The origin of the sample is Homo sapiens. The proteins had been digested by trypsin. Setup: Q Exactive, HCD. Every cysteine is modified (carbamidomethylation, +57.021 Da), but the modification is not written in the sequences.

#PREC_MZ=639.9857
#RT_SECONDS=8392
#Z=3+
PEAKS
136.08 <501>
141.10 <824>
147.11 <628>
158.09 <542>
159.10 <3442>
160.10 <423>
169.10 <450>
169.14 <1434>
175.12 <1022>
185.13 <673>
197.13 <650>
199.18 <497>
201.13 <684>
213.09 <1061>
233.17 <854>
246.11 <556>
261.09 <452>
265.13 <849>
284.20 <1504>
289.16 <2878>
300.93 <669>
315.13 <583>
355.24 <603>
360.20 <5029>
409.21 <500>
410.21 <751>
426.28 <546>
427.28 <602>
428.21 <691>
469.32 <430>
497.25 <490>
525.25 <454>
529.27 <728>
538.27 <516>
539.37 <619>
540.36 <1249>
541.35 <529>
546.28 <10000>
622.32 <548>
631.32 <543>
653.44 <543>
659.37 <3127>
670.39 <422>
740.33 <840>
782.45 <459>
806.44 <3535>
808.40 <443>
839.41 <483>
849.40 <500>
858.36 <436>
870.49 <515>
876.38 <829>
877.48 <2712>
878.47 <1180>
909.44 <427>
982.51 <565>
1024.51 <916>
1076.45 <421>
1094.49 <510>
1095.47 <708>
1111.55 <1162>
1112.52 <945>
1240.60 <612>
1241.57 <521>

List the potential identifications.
{"SASSLTMESFAFLWAGGR": "near certain"}

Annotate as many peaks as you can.
* 546.28 = y5
* 360.20 = y4
* 806.44 = y7
* 659.37 = y6
* 289.16 = y3
* 877.48 = y8
* 175.12 = y1
* 1112.52 = b11
* 265.13 = y5-NH3^2+
* 876.38 = b9-H2O
* 529.27 = b6-H2O
* 428.21 = b5-H2O
* 201.13 = internal-SL
* 315.13 = b4-H2O
* 246.11 = b3
* 158.09 = y1-NH3
* 1241.57 = b12-H2O
* 1094.49 = b11-H2O
* 261.09 = internal-ME

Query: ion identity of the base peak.
m/z 546.28 is assigned as y5, that is, the last 5 residues (WAGGR), charge 1+.

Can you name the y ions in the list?
y1, y3, y4, y5, y6, y7 and y8.